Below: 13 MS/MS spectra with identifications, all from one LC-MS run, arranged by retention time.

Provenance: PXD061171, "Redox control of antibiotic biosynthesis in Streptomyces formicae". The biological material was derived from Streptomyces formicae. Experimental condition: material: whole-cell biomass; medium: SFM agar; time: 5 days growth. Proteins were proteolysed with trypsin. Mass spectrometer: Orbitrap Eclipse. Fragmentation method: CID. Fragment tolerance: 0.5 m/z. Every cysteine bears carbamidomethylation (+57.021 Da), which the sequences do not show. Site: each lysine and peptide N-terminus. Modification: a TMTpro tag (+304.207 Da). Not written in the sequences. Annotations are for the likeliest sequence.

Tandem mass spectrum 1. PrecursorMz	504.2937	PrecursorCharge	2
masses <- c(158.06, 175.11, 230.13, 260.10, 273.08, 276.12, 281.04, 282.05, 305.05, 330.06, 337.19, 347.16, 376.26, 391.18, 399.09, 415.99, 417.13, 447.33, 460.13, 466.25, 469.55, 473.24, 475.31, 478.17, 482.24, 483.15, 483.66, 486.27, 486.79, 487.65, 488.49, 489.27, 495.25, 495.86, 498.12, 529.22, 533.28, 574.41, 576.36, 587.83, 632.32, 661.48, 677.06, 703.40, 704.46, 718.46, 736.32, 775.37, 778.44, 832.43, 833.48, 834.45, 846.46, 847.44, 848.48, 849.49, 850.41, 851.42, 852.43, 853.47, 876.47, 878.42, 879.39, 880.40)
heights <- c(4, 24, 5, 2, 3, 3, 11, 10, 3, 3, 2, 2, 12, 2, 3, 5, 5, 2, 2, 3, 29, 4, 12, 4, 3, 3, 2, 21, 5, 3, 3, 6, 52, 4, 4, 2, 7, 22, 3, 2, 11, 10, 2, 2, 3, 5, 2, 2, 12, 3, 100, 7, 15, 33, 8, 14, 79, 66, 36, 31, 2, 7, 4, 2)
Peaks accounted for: y1 (175.11) | y3 (347.16) | y5 (533.28) | y6 (632.32) | b1 (376.26) | b2 (475.31) | b3 (574.41) | b4 (661.48) | b5 (718.46) | b6 (833.48) | y1-NH3 (158.06) | y2-NH3 (273.08) | a2 (447.33) | p-H2O++ (495.25) | b6 iso1 (834.45)
ID: AVVSGDR (very strong)
Precursor mass error: -0.3 ppm

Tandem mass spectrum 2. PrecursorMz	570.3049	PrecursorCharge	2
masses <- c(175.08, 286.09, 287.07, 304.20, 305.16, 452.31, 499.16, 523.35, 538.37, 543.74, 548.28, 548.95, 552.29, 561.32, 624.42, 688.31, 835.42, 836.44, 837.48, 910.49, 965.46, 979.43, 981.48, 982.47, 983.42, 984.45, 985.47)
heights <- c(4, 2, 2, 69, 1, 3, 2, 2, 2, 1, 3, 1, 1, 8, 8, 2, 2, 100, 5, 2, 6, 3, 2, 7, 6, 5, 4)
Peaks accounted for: y1 (175.08) | y2 (304.20) | b1 (452.31) | b2 (523.35) | b3 (624.42) | b5 (836.44) | b6 (965.46) | y2-H2O (286.09) | y2-NH3 (287.07) | p-H2O++ (561.32) | b5 iso1 (837.48)
ID: FATPDER (very strong)
Precursor mass error: +0.8 ppm

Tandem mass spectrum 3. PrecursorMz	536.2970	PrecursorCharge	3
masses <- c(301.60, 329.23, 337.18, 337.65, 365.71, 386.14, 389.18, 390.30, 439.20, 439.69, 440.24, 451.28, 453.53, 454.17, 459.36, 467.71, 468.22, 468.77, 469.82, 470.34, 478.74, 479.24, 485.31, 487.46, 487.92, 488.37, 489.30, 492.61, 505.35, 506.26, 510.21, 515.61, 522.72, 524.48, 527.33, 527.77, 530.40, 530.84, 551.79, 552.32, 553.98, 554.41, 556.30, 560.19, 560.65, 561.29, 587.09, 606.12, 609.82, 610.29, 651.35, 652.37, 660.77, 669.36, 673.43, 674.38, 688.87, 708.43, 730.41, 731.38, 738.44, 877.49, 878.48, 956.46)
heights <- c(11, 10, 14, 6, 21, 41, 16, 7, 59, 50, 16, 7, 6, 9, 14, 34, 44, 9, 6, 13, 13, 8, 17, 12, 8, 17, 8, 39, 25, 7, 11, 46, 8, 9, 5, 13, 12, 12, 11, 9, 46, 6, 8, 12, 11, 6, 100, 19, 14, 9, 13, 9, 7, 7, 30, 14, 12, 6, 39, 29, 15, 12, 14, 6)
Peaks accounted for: y3 (389.18) | y4 (488.37) | y7 (877.49) | y7++ (439.20) | y8++ (468.22) | y11++ (587.09) | b2 (505.35) | b4 (673.43) | b5 (730.41) | b7 (956.46) | b7++ (478.74) | b8++ (560.65) | b9++ (609.82) | y5 or b10-H2O++ (651.35) | p-H2O+++ (530.40) | b2 iso1 (506.26) | b4 iso1 (674.38)
ID: EAPAGPEYVTLR (very strong)
Precursor mass error: +0.3 ppm
Protein: Multifunctional 2-oxoglutarate metabolism enzyme (KY5_5413c, A0A291QFE9)
Protein positions: 136-147

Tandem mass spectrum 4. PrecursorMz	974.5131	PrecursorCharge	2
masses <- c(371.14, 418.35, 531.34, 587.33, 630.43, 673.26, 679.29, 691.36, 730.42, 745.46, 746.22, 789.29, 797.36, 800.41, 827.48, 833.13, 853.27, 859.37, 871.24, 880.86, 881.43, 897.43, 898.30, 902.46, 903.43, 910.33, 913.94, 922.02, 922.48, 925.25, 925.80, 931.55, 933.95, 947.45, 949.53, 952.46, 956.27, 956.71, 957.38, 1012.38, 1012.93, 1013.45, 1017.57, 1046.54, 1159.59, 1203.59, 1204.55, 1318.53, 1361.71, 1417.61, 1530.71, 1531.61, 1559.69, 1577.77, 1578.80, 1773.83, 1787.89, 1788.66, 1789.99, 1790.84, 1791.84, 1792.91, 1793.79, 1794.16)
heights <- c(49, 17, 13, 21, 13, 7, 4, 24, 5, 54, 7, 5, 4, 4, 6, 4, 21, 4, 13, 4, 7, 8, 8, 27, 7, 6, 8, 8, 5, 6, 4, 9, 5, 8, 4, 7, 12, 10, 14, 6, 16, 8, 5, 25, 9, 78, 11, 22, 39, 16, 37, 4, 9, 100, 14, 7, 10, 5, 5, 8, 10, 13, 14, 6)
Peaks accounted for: y3 (371.14) | y5 (587.33) | y7 (789.29) | y8 (902.46) | y9 (1017.57) | y11 (1203.59) | y12 (1318.53) | y13 (1417.61) | y14 (1530.71) | b1 (418.35) | b2 (531.34) | b3 (630.43) | b4 (745.46) | b6 (931.55) | b7 (1046.54) | b8 (1159.59) | b10 (1361.71) | b12 (1577.77) | b14 (1773.83) | b12-H2O (1559.69) | y8 iso1 (903.43) | y11 iso1 (1204.55) | y14 iso1 (1531.61) | b12 iso1 (1578.80)
ID: ILVDGEDISDTDPVR (very strong)
Precursor mass error: -0.3 ppm
Protein: ABC-type quaternary amine transporter (KY5_4461c, A0A291QCP8)
Protein positions: 59-73

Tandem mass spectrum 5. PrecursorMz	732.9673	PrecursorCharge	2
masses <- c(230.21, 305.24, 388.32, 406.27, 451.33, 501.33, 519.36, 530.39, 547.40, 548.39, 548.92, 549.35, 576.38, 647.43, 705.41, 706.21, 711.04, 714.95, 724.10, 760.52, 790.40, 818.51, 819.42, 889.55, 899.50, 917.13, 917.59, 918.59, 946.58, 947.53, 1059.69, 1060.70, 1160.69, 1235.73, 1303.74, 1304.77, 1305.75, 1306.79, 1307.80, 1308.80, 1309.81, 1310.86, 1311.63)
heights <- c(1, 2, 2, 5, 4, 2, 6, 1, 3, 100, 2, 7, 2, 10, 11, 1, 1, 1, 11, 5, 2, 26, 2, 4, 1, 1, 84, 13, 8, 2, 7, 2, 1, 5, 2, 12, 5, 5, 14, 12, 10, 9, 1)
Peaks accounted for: y1 (451.33) | y3 (647.43) | y4 (760.52) | y6 (946.58) | y7 (1059.69) | b1 (406.27) | b2 (519.36) | b3 (576.38) | b4 (705.41) | b5 (818.51) | b6 (917.59) | y2-H2O (530.39) | b2-H2O (501.33) | y2 or a3 (548.39) | p-H2O++ (724.10) | b4 iso1 (706.21) | b5 iso1 (819.42) | b6 iso1 (918.59) | y6 iso1 (947.53) | y7 iso1 (1060.70)
ID: TLGELVPK (very strong)
Precursor mass error: -0.6 ppm
Protein: Secreted protein (KY5_4572c, A0A291QCS6)
Protein positions: 84-91

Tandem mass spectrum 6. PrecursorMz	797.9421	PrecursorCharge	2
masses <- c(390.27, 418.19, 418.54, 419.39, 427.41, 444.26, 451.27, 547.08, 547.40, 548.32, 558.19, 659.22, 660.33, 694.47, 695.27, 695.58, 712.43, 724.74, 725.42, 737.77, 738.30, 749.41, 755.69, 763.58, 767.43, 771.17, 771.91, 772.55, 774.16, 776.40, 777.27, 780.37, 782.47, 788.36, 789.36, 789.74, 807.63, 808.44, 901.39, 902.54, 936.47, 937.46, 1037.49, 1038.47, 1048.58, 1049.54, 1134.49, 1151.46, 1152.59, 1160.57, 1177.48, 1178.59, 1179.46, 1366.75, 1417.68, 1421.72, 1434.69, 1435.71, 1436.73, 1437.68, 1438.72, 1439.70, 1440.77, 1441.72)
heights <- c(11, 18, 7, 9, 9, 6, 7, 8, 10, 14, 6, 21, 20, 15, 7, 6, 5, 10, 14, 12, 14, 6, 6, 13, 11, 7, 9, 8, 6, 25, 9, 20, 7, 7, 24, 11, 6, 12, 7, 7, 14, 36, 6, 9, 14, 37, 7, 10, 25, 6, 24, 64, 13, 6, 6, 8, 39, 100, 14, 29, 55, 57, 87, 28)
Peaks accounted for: y4 (444.26) | y5 (558.19) | y6 (659.22) | y7 (788.36) | y8 (901.39) | y8++ (451.27) | y9 (1048.58) | y10 (1177.48) | b1 (418.19) | b2 (547.40) | b3 (694.47) | b5 (936.47) | b6 (1037.49) | b7 (1151.46) | y10-NH3 (1160.57) | b7-NH3 (1134.49) | a1 (390.27)
ID: IEFLETNPATR (very strong)
Precursor mass error: +0.6 ppm
Protein: ABC transporter (Iron.B12.siderophore.hemin), periplasmic substrate-binding component (KY5_2195c, A0A291Q6U4)
Protein positions: 295-305

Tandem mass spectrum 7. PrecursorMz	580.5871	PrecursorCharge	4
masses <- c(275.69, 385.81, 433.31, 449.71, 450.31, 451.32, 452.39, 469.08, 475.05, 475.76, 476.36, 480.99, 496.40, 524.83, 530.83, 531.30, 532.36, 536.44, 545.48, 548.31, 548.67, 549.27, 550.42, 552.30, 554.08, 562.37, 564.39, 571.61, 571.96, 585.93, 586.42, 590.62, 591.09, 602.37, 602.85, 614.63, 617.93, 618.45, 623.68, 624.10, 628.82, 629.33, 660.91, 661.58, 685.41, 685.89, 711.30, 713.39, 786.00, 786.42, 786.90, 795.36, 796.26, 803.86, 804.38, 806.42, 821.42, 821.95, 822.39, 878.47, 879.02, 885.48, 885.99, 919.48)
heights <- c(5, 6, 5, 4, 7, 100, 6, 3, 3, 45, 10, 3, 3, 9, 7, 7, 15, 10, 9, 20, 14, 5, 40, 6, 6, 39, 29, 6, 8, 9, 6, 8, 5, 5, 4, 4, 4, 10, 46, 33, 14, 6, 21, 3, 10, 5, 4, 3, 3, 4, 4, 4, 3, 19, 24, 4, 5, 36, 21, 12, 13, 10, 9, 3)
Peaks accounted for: y1 (451.32) | y2 (550.42) | y3 (713.39) | y9++ (628.82) | y10++ (685.41) | b3 (618.45) | b6++ (475.76) | b10++ (660.91) | b13++ (804.38) | b14++ (885.48) | y2-H2O or b7++ (532.36) | y1 iso1 (452.39)
ID: TLVANM(ox)ITGVTQGYVK (very strong)
Precursor mass error: +1.2 ppm
Protein: Large ribosomal subunit protein uL6 (rplF, A0A291QE32)
Protein positions: 71-86

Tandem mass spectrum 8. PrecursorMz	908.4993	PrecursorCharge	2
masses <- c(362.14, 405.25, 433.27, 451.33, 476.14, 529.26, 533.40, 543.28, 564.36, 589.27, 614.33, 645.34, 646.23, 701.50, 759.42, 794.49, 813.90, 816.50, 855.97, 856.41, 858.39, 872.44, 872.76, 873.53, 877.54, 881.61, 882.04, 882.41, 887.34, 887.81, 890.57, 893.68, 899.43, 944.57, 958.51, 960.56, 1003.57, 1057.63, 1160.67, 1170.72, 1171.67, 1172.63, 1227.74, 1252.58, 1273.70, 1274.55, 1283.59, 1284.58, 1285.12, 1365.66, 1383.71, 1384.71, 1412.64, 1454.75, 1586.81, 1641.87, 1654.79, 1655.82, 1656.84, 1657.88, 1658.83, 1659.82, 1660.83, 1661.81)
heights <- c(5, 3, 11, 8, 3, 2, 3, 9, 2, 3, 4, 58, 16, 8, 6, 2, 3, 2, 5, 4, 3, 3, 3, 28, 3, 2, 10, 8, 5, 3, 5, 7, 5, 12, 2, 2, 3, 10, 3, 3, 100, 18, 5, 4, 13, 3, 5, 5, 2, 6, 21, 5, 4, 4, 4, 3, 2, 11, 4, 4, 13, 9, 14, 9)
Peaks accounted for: y5 (543.28) | y8 (856.41) | y9 (1003.57) | y11 (1171.67) | y13 (1383.71) | y14 (1454.75) | b1 (362.14) | b2 (433.27) | b4 (645.34) | b7 (960.56) | b9 (1160.67) | b10 (1273.70) | b14 (1641.87) | y10-NH3 (1057.63) | y13-H2O (1365.66) | a2 (405.25) | b4 iso1 (646.23) | y11 iso1 (1172.63) | b10 iso1 (1274.55) | y13 iso1 (1384.71)
ID: GAPDPAFSLLPAAER (very strong)
Precursor mass error: -0.6 ppm
Protein: Phosphoglycerate kinase (pgk, A0A291Q5S5)
Protein positions: 66-80

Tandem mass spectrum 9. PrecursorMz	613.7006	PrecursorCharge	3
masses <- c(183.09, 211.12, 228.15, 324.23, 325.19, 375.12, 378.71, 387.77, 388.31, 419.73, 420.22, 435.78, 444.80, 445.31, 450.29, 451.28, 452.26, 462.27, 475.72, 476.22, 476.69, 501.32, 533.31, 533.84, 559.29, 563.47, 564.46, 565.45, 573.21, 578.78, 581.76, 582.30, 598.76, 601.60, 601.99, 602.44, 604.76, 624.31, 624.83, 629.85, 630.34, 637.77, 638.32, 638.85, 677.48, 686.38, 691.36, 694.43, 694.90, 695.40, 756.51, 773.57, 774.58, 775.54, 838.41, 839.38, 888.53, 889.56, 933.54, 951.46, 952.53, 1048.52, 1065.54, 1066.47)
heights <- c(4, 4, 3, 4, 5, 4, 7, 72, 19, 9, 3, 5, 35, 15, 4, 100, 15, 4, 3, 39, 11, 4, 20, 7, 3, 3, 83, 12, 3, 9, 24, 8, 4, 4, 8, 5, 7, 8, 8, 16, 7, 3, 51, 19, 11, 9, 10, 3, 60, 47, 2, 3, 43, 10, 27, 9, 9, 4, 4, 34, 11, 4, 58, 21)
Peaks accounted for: y1 (451.28) | y2 (564.46) | y3 (677.48) | y4 (774.58) | y4++ (387.77) | y5 (888.53) | y5++ (444.80) | y6++ (501.32) | b4 (691.36) | b5 (838.41) | b5++ (419.73) | b6 (951.46) | b6++ (476.22) | b7 (1065.54) | b7++ (533.31) | b8++ (581.76) | b9++ (638.32) | b10++ (694.90) | y4-H2O (756.51) | y10-H2O++ (694.43) | b6-H2O (933.54) | b7-NH3 (1048.52) | b10-H2O++ or b10-NH3++ (686.38) | y1 iso1 (452.26) | y2 iso1 (565.45) | y4 iso1 (775.54) | b5 iso1 (839.38) | y5 iso1 (889.56) | b6 iso1 (952.53) | b7 iso1 (1066.47)
ID: EAGEFINPIIK (very strong)
Precursor mass error: +0.0 ppm
Protein: Putative secreted protein (KY5_5925c, A0A291QHM0)
Protein positions: 102-112

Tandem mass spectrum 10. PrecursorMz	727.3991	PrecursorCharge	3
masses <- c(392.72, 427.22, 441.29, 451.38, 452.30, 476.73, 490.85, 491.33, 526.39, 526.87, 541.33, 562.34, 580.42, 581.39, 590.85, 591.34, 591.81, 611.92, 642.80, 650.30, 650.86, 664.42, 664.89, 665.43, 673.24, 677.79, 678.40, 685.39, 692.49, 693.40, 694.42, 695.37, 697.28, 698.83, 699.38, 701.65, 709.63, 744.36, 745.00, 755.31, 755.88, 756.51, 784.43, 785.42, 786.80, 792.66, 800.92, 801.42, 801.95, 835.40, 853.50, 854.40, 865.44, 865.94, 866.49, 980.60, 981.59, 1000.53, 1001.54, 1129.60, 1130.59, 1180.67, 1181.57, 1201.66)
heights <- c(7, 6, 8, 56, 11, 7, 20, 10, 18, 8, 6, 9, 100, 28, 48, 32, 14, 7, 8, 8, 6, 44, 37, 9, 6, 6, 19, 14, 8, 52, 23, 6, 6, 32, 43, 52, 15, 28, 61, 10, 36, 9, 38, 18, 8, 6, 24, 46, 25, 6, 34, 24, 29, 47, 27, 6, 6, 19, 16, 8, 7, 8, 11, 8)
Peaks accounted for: y1 (451.38) | y2 (580.42) | y3 (693.40) | y4 (853.50) | y4++ (427.22) | y5 (1000.53) | y6 (1129.60) | y8++ (650.30) | y9++ (699.38) | b2 (541.33) | b4 (784.43) | b4++ (392.72) | b5++ (441.29) | b6 (980.60) | b6++ (490.85) | b7++ (526.39) | b8 (1180.67) | b8++ (590.85) | b9++ (664.42) | b10++ (744.36) | b11++ (801.42) | b12++ (865.44) | y2-H2O (562.34) | y4-H2O (835.40) | y1 iso1 (452.30) | y2 iso1 (581.39) | y3 iso1 (694.42) | b4 iso1 (785.42) | y4 iso1 (854.40) | y6 iso1 (1130.59)
ID: HVGWPVAEFCIEK (very strong)
Precursor mass error: +0.4 ppm
Protein: 3,7-dideoxy-D-threo-hepto-2, 6-diulosonate synthase (KY5_6733, A0A291QJ63)
Protein positions: 360-372

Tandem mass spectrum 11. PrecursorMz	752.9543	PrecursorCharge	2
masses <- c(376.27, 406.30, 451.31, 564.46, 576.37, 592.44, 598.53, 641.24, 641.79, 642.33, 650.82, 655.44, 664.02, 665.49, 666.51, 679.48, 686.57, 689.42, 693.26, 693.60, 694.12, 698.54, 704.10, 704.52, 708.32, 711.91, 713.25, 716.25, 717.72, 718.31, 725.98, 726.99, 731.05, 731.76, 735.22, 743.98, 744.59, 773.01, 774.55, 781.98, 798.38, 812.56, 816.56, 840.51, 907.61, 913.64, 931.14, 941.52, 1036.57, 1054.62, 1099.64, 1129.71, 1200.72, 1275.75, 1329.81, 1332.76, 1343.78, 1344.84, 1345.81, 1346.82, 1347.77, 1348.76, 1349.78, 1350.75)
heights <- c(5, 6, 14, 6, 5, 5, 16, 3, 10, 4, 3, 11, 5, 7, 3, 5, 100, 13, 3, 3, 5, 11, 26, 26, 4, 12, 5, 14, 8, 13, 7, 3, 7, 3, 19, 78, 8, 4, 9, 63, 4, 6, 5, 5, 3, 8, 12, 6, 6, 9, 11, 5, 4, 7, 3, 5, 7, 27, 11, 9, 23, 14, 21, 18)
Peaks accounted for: y1 (451.31) | y5 (913.64) | y6 (1099.64) | b1 (406.30) | b2 (592.44) | b3 (693.26) | b4 (840.51) | b5 (941.52) | b6 (1054.62) | b6-H2O (1036.57) | p-H2O++ (743.98)
ID: TWTFTLK (very strong)
Precursor mass error: -0.4 ppm
Protein: ABC transport protein BldKB (KY5_5222c, A0A291QEL2)
Protein positions: 135-141

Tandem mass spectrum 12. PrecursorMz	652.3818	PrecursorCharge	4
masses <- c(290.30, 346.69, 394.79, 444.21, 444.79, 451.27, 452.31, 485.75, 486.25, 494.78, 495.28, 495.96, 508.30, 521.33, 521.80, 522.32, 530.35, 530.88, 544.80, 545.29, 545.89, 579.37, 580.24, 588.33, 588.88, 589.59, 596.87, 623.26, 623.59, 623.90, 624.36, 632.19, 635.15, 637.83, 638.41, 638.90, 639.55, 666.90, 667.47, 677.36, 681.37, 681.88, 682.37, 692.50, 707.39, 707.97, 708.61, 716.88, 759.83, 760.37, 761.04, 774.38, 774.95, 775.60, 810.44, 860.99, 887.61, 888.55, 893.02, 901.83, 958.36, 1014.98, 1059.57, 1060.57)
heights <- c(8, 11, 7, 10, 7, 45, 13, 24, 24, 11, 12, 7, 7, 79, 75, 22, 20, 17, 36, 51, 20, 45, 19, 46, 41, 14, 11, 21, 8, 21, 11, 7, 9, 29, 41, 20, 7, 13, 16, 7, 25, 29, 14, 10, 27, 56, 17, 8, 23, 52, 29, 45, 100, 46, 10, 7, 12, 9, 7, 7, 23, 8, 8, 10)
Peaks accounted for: y1 (451.27) | y2 (579.37) | y2++ (290.30) | y3 (692.50) | y3++ (346.69) | y7++ (544.80) | y8++ (588.33) | y9++ (637.83) | y10++ (681.88) | y11++ (774.38) | y12++ (810.44) | b6 (887.61) | b8 (1059.57) | b9++ (623.26) | b10++ (666.90) | b11++ (716.88) | b12++ (760.37) | b16++ (958.36) | b17++ (1014.98) | y1 iso1 (452.31) | y2 iso1 (580.24)
ID: VDVLGVTAWSVSDPALLQK (very strong)
Precursor mass error: +0.2 ppm
Protein: Putative cytochrome P450 hydroxylase (KY5_0744, A0A291Q2D2)
Protein positions: 33-51

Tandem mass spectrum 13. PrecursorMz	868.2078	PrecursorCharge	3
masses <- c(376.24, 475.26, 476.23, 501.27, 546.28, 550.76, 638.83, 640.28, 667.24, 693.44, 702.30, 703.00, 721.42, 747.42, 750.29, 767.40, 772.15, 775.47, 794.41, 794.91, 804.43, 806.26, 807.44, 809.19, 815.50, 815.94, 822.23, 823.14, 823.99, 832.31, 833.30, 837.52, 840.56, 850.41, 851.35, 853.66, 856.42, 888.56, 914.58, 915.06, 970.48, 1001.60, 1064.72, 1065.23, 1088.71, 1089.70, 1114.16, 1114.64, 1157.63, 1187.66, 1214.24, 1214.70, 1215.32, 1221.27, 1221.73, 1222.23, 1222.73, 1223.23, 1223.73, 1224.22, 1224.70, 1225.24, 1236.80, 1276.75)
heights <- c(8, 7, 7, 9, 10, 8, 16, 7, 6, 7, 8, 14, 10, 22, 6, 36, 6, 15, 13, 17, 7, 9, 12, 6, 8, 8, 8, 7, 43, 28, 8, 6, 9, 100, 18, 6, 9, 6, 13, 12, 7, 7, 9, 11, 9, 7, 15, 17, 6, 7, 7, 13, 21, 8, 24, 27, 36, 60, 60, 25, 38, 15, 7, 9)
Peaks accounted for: y6 (767.40) | y12++ (638.83) | y13++ (667.24) | y14++ (702.30) | y18++ (914.58) | y21++ (1064.72) | y22++ (1114.64) | b1 (376.24) | b2 (475.26) | b5 (775.47) | b6 (888.56) | b7 (1001.60) | b22++ (1214.70) | y10-NH3 (1088.71) | a5 (747.42) | y10-NH3 iso1 (1089.70)
ID: AVGQDLLVVAGGIGLAPLRPLIR (strong)
Precursor mass error: -0.1 ppm
Protein: 2-polyprenylphenol hydroxylase-related flavodoxin oxidoreductase (KY5_7223, A0A291QKM0)
Protein positions: 102-124